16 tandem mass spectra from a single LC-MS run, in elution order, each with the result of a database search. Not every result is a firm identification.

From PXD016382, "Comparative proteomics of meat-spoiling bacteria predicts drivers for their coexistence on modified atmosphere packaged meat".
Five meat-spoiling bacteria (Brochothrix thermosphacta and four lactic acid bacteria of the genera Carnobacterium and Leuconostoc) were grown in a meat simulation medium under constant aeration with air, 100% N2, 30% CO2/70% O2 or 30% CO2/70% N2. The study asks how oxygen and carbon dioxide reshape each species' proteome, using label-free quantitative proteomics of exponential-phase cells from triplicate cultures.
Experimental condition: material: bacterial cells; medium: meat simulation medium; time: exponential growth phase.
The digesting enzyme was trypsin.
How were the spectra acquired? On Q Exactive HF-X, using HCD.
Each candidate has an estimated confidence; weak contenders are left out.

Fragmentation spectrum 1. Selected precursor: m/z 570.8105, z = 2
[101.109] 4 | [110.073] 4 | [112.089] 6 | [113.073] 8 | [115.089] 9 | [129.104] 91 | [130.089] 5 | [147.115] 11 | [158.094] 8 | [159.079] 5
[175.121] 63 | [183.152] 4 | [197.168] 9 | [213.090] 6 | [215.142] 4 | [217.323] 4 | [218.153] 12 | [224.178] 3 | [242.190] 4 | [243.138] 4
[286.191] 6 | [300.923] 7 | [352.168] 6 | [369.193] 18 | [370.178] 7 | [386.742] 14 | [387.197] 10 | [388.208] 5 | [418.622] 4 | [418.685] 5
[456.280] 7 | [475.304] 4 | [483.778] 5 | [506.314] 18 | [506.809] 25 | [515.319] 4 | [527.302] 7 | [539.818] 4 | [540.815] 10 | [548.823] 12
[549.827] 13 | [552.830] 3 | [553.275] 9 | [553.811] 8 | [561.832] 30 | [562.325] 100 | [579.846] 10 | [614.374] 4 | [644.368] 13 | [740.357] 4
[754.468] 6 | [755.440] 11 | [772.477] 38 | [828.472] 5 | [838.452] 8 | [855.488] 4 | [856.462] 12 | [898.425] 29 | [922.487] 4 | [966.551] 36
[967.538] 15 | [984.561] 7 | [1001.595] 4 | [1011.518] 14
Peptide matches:
1. KIGTTYEEAK via the M+1 peak (0.80)
Annotation: a1 (101.109), y1-H2O (129.104), y1-NH3 (130.089), y1 (147.115), y2 (218.153), b2-H2O (224.178), b2 (242.190), b7-H2O++ (388.208), y6 (740.357), y8 (898.425), y9 (1011.518)

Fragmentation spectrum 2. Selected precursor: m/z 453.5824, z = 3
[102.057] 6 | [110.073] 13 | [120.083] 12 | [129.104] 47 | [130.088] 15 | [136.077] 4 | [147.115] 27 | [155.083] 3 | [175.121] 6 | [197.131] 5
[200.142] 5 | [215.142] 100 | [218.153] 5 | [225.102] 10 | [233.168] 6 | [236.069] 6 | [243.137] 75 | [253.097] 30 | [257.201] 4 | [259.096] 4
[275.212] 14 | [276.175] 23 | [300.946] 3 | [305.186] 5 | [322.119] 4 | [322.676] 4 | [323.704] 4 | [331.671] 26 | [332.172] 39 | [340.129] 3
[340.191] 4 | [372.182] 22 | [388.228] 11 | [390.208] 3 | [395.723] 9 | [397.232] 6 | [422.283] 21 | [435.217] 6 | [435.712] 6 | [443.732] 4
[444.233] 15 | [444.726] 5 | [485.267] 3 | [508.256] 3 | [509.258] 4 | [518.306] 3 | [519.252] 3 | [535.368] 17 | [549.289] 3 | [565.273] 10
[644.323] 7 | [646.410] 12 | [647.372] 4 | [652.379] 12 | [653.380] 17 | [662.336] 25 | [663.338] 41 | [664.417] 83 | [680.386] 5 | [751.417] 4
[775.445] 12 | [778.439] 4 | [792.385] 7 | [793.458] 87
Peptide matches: none found

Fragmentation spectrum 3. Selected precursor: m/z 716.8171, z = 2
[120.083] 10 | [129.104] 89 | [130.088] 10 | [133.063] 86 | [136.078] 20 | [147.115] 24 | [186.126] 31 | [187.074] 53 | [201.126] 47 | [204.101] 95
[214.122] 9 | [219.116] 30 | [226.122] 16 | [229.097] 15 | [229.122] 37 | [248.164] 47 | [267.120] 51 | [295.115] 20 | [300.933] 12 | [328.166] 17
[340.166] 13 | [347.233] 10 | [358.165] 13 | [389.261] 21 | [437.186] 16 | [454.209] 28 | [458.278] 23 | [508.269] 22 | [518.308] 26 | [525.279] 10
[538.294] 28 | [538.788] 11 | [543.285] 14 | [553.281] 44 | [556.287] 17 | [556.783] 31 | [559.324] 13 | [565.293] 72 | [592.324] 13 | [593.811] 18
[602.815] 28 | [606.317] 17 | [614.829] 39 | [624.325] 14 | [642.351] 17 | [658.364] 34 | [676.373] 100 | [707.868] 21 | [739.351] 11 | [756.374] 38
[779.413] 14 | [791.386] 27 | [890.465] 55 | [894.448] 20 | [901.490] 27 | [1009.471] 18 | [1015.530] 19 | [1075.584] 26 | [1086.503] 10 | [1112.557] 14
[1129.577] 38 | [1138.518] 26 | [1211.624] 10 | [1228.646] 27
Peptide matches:
1. YMEDN[Deamidated]GYTPVSR (0.90)
Chemical formula: C61H89N15O23S
Error: +15.3 ppm
Backbone bonds with an ion: 6 of 11
Annotation: Imm-Y (136.078), a2 (267.120), b2 (295.115), y4 (458.278), y5 (559.324), y7 (779.413), y8 (894.448), y9 (1009.471), y10 (1138.518)

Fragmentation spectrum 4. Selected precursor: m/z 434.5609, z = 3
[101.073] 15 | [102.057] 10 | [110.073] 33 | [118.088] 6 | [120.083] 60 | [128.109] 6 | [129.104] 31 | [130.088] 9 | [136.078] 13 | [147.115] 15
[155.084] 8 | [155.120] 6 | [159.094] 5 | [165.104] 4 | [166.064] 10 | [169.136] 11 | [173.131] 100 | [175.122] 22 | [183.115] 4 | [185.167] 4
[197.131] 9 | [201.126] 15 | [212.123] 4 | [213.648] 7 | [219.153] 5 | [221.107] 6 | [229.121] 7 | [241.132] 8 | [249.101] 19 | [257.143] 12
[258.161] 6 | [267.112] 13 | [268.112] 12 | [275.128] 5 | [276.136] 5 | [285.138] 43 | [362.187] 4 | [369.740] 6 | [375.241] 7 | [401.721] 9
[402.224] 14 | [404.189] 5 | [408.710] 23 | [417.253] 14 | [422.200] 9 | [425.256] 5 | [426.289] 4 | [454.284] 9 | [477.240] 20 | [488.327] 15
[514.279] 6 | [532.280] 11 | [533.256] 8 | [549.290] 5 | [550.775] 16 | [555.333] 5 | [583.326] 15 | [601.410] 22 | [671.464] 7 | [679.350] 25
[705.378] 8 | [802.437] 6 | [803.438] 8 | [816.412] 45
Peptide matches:
1. TVFHHFDIER via the M+1 peak (0.99)
Chemical formula: C60H85N17O16
Backbone bonds with an ion: 7 of 9
Organism: Brochothrix thermosphacta
Annotation: Imm-E (102.057), Imm-H (110.073), Imm-F (120.083), a2 (173.131), y1 (175.122), b2-H2O (183.115), b2 (201.126), internal-DI (229.121), internal-FH-CO (257.143), internal-HH (275.128), internal-FH (285.138), y6++ (408.710), y3 (417.253), internal-FHH (422.200), y7++ (477.240), y4 (532.280), y8++ (550.775), y5 (679.350), y6 (816.412)

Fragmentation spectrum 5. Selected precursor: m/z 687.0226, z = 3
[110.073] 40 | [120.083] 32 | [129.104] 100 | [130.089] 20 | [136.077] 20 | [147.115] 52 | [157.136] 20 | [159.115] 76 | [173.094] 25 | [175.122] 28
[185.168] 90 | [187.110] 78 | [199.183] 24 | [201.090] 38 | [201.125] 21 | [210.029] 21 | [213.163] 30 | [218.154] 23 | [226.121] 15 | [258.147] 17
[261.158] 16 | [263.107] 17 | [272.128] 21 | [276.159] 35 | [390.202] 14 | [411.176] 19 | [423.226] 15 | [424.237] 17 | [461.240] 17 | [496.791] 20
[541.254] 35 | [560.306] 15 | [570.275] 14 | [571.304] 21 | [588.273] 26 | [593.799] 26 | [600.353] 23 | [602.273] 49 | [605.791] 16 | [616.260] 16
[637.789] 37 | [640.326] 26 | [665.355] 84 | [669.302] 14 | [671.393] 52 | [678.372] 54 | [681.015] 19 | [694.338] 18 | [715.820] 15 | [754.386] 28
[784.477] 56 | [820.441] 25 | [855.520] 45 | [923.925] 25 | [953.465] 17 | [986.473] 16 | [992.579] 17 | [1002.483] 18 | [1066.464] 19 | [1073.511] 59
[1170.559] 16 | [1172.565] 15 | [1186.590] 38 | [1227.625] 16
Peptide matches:
1. RYENEAM[Oxidation]VGHAIASAGIPR via the M+1 peak (0.90)
Chemical formula: C87H140N28O28S
Backbone bonds with an ion: 6 of 18
Organism: Brochothrix thermosphacta
Annotation: Imm-H (110.073), Imm-Y (136.077), y1 (175.122), y10++ (496.791), y6 (600.353), b10++ (602.273), b11++ (637.789), p-CH4SO+++ (665.355), y7 (671.393), p-NH3+++ (681.015), b12++ (694.338), y8 (784.477), y9 (855.520), y10 (992.579), b9-CH4SO (1002.483), b9 (1066.464)

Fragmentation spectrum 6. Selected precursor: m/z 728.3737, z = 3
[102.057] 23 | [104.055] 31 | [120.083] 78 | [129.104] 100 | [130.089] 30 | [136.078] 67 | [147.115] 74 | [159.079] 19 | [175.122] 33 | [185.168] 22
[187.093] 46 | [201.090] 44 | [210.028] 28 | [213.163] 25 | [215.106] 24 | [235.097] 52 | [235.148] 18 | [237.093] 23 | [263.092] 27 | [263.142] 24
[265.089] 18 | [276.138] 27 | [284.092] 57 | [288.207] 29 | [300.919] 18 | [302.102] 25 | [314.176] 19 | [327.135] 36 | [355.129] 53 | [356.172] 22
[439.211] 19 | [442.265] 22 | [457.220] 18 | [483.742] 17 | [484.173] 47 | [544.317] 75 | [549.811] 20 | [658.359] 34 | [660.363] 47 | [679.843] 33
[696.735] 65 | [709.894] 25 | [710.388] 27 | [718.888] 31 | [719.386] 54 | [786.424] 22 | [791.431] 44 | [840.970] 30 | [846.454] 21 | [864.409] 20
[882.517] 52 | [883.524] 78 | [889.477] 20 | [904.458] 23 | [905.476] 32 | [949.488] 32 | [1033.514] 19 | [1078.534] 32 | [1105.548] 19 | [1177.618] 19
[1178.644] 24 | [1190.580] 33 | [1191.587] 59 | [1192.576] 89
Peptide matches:
1. EGDAEVYVKLEYQNPGGSVK via the M+1 peak (0.99)
Chemical formula: C96H148N24O34
Backbone bonds with an ion: 12 of 19
Organism: Brochothrix thermosphacta
Annotation: a1 (102.057), y1-H2O (129.104), y1-NH3 (130.089), Imm-Y (136.078), y1 (147.115), a2 (159.079), b3-H2O (284.092), b3 (302.102), b4-H2O (355.129), b5-H2O (484.173), y6 (544.317), y7 (658.359), y12++ (660.363), y13++ (709.894), y8 (786.424), y14++ (791.431), y15++ (840.970), y16++ (905.476), y9 (949.488), y10 (1078.534)

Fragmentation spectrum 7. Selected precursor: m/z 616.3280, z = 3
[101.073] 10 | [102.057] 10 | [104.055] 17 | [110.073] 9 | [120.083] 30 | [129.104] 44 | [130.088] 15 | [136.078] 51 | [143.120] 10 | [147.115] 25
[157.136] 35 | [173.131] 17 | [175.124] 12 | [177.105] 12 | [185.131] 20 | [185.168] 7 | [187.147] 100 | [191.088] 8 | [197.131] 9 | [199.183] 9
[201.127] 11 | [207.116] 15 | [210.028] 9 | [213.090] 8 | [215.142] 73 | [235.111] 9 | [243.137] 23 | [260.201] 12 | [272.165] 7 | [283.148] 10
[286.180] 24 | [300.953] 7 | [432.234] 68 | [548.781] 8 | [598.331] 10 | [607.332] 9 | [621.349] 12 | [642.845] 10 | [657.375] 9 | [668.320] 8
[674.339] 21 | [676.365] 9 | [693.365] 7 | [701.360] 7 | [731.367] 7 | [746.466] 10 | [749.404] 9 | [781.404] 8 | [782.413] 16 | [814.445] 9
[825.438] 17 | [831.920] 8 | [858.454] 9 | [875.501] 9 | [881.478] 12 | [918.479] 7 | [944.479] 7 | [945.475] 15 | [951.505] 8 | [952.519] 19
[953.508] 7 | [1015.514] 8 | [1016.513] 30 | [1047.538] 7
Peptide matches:
1. ALSLNPDVDTASRPFDK via the M+1 peak (0.80)
Annotation: Imm-F (120.083), y1-H2O (129.104), y1-NH3 (130.088), y1 (147.115), a2 (157.136), b2 (185.131), b3 (272.165), y12++ (674.339), b7-H2O (693.365), y13++ (731.367), y6 (749.404)

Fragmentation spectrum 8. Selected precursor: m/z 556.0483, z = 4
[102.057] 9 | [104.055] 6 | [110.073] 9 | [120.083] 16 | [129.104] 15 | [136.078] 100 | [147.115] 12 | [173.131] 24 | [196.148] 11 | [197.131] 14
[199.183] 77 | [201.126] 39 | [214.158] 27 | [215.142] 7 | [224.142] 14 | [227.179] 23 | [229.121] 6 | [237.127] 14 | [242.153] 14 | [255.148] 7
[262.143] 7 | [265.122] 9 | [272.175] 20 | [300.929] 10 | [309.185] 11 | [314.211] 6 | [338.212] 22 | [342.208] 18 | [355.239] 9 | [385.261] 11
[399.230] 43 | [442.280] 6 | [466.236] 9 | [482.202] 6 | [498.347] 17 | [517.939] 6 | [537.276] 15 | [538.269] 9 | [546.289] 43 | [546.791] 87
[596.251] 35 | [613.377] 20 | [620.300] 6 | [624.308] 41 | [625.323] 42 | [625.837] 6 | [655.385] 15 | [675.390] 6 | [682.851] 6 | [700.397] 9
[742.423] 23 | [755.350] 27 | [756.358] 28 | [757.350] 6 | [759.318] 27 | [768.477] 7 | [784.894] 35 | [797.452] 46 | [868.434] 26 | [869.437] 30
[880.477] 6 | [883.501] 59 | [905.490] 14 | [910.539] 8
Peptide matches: unidentified

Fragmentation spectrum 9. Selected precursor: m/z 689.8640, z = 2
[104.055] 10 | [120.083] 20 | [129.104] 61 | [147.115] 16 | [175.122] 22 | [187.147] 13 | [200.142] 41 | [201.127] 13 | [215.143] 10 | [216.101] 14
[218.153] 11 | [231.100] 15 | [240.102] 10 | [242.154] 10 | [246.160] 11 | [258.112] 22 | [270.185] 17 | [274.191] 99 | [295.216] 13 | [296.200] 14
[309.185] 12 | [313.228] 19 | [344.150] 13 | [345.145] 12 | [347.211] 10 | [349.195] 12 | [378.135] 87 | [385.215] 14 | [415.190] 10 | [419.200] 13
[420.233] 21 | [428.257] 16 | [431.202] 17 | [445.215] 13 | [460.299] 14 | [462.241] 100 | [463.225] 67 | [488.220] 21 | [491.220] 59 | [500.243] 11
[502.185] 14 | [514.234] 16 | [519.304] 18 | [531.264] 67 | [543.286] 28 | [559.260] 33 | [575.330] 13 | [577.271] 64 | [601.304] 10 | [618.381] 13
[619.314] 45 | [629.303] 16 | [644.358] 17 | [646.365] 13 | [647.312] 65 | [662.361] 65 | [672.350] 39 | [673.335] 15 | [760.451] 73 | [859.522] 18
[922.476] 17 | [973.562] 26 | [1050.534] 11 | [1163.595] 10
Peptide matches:
1. SSTENVAAVVAMAK via the M+1 peak (0.99)
Chemical formula: C57H100N16O21S
Backbone bonds with an ion: 8 of 13
Annotation: Imm-M (104.055), y1-H2O (129.104), y1 (147.115), y2-H2O (200.142), y2-NH3 (201.127), y2 (218.153), b3-H2O (258.112), y3 (349.195), y4 (420.233), b5-NH3 (502.185), y5 (519.304), y8 (760.451), y9 (859.522), y10 (973.562)

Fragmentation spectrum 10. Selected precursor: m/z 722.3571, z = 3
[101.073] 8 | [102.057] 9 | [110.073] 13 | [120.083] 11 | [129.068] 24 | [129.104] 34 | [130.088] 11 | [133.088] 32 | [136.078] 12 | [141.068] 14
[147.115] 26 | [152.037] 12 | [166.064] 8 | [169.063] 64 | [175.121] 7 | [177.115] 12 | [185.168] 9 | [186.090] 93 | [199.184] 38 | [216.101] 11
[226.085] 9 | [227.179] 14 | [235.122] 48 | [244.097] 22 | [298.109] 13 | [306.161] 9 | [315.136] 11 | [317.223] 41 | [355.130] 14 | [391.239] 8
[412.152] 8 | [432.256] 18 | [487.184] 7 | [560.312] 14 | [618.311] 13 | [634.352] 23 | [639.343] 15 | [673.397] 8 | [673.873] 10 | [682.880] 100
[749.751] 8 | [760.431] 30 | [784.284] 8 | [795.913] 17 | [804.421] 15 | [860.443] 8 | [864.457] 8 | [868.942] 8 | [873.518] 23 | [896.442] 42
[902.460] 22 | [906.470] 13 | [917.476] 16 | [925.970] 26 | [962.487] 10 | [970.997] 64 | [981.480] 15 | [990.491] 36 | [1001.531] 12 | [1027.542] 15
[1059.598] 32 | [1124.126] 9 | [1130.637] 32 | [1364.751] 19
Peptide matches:
1. GQENEQDPHAWLSIQN[Deamidated]GIK (0.99)
Chemical formula: C93H141N27O33
Error: +14.3 ppm
Backbone bonds with an ion: 15 of 18
Organism: Brochothrix thermosphacta
Annotation: Imm-Q (101.073), Imm-E (102.057), Imm-H (110.073), y1-H2O (129.104), y1-NH3 (130.088), y1 (147.115), b2-NH3 (169.063), b2 (186.090), internal-EN-CO (216.101), internal-EN-H2O (226.085), internal-PH (235.122), internal-EN (244.097), b3-NH3 (298.109), internal-PHA (306.161), b3 (315.136), y3 (317.223), b4-NH3 (412.152), y4 (432.256), internal-NEQD (487.184), y5 (560.312), y11++ (634.352), y6 (673.397), y12-H2O++ (673.873), y12++ (682.880), y7 (760.431), b7-NH3 (784.284), y14-NH3++ (795.913), y14++ (804.421), y15++ (868.942), y8 (873.518), y16++ (925.970), y17-H2O++ (981.480), y17++ (990.491), y9 (1059.598), y10 (1130.637), y12 (1364.751)

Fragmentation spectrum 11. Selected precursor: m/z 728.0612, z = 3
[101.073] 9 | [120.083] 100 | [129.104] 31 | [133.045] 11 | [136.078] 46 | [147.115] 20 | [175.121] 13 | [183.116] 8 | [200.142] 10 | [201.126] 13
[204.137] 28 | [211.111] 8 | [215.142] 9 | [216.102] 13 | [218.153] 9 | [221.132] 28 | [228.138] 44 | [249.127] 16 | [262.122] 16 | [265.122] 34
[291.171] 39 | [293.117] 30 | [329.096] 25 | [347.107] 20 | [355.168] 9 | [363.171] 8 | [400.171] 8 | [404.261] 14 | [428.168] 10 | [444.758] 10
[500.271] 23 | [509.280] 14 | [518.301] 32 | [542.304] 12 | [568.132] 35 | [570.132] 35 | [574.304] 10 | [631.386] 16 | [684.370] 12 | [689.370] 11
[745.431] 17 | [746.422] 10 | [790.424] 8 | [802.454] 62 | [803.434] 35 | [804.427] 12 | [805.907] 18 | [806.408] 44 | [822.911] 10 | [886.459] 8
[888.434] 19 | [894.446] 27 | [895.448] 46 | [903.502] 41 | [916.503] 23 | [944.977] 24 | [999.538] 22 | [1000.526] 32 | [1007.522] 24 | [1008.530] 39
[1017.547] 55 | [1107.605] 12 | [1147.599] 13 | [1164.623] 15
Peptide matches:
1. LNFKQDGITFNTGNINLSGK via the M+1 peak (0.98)
Chemical formula: C96H153N27O31
Backbone bonds with an ion: 13 of 19
Annotation: Imm-Q (101.073), Imm-F (120.083), y1-H2O (129.104), y1 (147.115), internal-LS-H2O (183.116), a2 (200.142), internal-LS (201.126), y2 (204.137), b2-NH3 (211.111), internal-IT (215.142), internal-NT (216.102), internal-TF-CO (221.132), b2 (228.138), internal-TF (249.127), internal-NF (262.122), y3 (291.171), internal-TFN (363.171), y4 (404.261), b9-H2O++ (500.271), b9++ (509.280), y5 (518.301), b10-NH3++ (574.304), y6 (631.386), y7 (745.431), y8 (802.454), y9 (903.502), b8 (916.503), b9-H2O (999.538), b9-NH3 (1000.526), b9 (1017.547), b10-NH3 (1147.599), b10 (1164.623)

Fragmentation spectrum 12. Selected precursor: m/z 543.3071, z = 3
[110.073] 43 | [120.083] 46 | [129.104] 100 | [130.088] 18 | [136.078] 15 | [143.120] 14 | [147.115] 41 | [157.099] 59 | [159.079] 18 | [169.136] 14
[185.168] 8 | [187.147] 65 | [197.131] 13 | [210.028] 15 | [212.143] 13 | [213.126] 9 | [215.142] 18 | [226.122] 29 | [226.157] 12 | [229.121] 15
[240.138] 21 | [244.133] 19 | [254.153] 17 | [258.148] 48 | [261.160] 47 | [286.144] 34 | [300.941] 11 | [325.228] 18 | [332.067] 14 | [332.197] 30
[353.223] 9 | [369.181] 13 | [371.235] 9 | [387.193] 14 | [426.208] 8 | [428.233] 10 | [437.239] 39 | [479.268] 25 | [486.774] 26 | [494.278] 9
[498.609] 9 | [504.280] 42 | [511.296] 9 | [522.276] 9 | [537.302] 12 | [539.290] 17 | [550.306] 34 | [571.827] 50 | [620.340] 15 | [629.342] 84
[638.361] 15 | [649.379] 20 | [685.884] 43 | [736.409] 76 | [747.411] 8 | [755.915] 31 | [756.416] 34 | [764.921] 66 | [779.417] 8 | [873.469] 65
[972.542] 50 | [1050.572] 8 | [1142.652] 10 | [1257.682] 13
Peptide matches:
1. VGTLN[Deamidated]GIVHSVAFANK (0.99)
Chemical formula: C73H118N20O22
Error: +16.3 ppm
Backbone bonds with an ion: 14 of 15
Organism: Brochothrix thermosphacta
Annotation: Imm-H (110.073), Imm-F (120.083), a2 (129.104), y1-NH3 (130.088), y1 (147.115), b2 (157.099), internal-GT (159.079), internal-TL-CO (187.147), internal-TL-H2O (197.131), internal-TL (215.142), internal-LN[Deamidated] (229.121), y4++ (240.138), y2-NH3 (244.133), b3 (258.148), y2 (261.160), internal-LN[Deamidated]G (286.144), y3 (332.197), b4-H2O (353.223), b4 (371.235), internal-GTLN[Deamidated] (387.193), y8-H2O++ (428.233), y8++ (437.239), y4 (479.268), y9++ (486.774), p-H2O+++ (537.302), y5 (550.306), y11++ (571.827), y12-H2O++ (620.340), y12++ (629.342), b7-H2O (638.361), y6 (649.379), y13++ (685.884), y7 (736.409), y15-H2O++ (755.915), y15-H2O++ isotope (756.416), y15++ (764.921), y8 (873.469), y9 (972.542), y11 (1142.652), y12 (1257.682)

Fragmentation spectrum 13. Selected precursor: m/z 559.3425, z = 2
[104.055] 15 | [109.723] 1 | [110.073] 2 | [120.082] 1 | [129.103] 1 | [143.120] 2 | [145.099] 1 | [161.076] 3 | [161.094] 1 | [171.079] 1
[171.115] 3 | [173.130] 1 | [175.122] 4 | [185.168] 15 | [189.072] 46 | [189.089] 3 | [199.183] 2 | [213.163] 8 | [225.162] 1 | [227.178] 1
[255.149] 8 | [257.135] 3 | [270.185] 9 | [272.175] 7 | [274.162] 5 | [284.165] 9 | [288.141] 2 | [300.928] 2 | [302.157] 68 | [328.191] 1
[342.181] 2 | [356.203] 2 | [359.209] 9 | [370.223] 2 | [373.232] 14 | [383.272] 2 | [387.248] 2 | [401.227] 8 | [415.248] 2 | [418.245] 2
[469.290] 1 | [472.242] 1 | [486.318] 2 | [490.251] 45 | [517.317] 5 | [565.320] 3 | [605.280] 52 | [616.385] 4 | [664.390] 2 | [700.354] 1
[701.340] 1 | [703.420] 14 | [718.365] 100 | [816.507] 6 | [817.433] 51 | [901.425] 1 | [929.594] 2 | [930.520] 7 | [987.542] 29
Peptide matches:
1. STLLSVVTAAR (0.90)
Chemical formula: C48H88N14O16
Error: +18.0 ppm
Backbone bonds with an ion: 7 of 10
Annotation: a2 (161.094), b2-H2O (171.079), y1 (175.122), b2 (189.089), b3-H2O (284.165), y4-NH3 (401.227), y4 (418.245), y5 (517.317), y6 (616.385), y7 (703.420), y8 (816.507), y9 (929.594)

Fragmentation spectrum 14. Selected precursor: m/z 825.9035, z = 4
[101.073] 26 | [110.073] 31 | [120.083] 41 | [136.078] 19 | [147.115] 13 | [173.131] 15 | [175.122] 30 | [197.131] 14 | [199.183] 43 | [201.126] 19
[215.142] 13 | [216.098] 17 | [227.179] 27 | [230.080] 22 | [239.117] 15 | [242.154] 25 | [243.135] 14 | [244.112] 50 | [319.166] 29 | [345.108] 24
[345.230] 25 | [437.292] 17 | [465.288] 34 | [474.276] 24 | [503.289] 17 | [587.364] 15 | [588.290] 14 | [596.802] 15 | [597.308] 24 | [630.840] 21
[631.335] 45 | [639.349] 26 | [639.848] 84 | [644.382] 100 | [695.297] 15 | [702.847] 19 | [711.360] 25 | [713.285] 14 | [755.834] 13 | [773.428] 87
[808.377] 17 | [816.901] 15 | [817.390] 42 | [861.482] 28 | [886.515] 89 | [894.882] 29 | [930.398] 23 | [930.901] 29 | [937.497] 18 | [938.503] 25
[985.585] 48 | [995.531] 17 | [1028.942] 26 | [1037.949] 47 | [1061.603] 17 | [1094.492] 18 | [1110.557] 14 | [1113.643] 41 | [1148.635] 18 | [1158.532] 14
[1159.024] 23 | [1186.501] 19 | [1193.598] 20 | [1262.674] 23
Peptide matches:
1. TDKHLNDIDNN[Deamidated]GGDYDASQIQVLEGLEAVR (0.70)
2. TDKHLNDIDN[Deamidated]NGGDYDASQIQVLEGLEAVR (0.10)
3. TDKHLN[Deamidated]DIDNNGGDYDASQIQVLEGLEAVR (0.05)
Organism: Brochothrix thermosphacta
Annotation (top candidate): Imm-Q (101.073), Imm-H (110.073), Imm-Y (136.078), y1 (175.122), internal-N[Deamidated]GG (230.080), internal-DNN[Deamidated] (345.108), y3 (345.230), y4 (474.276), y5 (587.364), y6 (644.382), b14++ (755.834), y7 (773.428), y8 (886.515), b16++ (894.882), b17++ (930.398), b17++ isotope (930.901), b8 (937.497), y9 (985.585), b19-H2O++ (1028.942), b19++ (1037.949), b20++ (1094.492), y10 (1113.643), b21++ (1158.532), b21++ isotope (1159.024)

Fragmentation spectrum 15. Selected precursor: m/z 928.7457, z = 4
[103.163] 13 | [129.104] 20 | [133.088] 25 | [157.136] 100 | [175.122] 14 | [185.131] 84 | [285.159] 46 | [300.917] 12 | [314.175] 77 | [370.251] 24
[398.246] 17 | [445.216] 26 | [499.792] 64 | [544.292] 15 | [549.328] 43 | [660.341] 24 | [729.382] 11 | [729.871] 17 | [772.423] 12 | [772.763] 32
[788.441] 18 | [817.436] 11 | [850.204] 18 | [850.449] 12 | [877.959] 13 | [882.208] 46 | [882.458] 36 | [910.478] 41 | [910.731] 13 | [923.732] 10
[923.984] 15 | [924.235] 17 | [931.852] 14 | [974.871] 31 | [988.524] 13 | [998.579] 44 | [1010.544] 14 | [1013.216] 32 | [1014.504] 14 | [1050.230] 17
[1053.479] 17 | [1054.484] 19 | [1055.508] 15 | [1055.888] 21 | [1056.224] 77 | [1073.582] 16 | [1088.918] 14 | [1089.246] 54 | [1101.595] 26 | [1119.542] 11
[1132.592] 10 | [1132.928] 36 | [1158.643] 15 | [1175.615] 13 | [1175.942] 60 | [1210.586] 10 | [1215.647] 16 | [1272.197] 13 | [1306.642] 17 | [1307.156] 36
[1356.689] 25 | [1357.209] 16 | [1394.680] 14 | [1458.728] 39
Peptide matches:
1. ALEMVEDGAHLIDIGGISTRPGYSEVPLKEELNR via the M+3 peak (0.90)
Chemical formula: C161H262N44O54S
Backbone bonds with an ion: 16 of 33
Organism: Brochothrix thermosphacta
Annotation: a2 (157.136), y1 (175.122), b2 (185.131), b3 (314.175), b4 (445.216), y8++ (499.792), y14+++ (544.292), y9++ (549.328), y5 (660.341), y21+++ (772.423), y21+++ isotope (772.763), y6 (788.441), p-NH3++++ (923.732), p-NH3++++ isotope (923.984), p-NH3++++ 2nd isotope (924.235), y25+++ (931.852), y8 (998.579), b10 (1053.479), b10 isotope (1054.484), y29+++ (1055.888), y29+++ isotope (1056.224), y30+++ (1088.918), y30+++ isotope (1089.246), y20++ (1101.595), y31+++ (1132.592), y31+++ isotope (1132.928), y32+++ (1175.615), y32+++ isotope (1175.942), y22++ (1215.647), y23++ (1272.197), b25++ (1306.642), b13 (1394.680)

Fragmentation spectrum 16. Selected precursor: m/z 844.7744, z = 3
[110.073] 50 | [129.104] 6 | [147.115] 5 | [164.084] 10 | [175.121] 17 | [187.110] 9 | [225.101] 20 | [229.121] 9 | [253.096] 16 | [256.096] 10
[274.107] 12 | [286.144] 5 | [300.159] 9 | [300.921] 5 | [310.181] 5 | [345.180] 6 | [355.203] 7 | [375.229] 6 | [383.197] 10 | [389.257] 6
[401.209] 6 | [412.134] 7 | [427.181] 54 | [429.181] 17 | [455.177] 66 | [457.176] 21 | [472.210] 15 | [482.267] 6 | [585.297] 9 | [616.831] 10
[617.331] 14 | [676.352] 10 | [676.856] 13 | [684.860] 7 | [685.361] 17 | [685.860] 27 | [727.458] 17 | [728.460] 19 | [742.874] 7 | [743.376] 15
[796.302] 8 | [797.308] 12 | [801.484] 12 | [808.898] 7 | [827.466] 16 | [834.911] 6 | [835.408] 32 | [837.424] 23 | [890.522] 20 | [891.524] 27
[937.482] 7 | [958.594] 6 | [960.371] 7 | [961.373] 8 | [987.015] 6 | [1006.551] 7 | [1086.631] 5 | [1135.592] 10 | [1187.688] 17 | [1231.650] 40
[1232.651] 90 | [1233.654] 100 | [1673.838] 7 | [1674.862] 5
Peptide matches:
1. GTDVSVVSIPSFNLFDKQSAEYK via the M+1 peak (0.85)
Chemical formula: C114H175N27O38
Backbone bonds with an ion: 6 of 22
Organism: Brochothrix thermosphacta
Annotation: y1-H2O (129.104), y1 (147.115), b3-H2O (256.096), b3 (274.107), y2 (310.181), y14++ (837.424), y16++ (937.482), y17++ (987.015), y14 (1673.838)